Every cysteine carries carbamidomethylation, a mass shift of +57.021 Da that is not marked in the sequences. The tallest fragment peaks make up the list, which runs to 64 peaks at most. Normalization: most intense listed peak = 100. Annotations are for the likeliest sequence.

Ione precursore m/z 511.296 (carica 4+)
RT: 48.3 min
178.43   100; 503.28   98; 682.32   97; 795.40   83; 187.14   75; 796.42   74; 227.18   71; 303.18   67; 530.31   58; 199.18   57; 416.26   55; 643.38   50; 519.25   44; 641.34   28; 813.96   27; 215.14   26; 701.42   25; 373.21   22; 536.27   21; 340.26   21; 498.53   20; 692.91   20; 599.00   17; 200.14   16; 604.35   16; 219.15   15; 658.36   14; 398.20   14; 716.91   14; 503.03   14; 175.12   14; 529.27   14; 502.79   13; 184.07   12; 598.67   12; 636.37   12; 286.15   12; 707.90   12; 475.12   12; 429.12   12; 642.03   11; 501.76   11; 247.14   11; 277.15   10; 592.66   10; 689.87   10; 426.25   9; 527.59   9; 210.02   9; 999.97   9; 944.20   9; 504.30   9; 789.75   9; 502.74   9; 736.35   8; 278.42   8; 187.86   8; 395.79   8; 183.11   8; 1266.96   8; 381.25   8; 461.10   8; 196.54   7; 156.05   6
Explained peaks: 175.12 [y1 +R], 303.18 [y2 +Q], 416.26 [y3 +I], 530.31 [y4 +N], 658.36 [y5 +Q], 215.14 [b2 +TL], 692.91 [b12^2+], 813.96 [b14^2+ +QN], 286.15 [y2-NH3], 641.34 [y5-NH3], 536.27 [y9-NH3^2+], 187.14 [a2]
Proposed peptide: TLQELKKLTISEQNIQR (90%)
Backbone bonds with an ion: 6 of 16; Source protein: Apolipoprotein B-100 (APOB, P04114); Neutral mass: 2041.155 Da; Residues the ladder does not order: T1-L2, Q3-E12

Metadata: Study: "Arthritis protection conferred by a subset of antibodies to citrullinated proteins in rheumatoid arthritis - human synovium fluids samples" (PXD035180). Organism of origin: Homo sapiens. Conditions of this sample: material: synovial fluid, immunoprecipitated; clinical group: rheumatoid arthritis. Protease: trypsin. Precursors were fragmented using HCD; instrument: Orbitrap Fusion Lumos.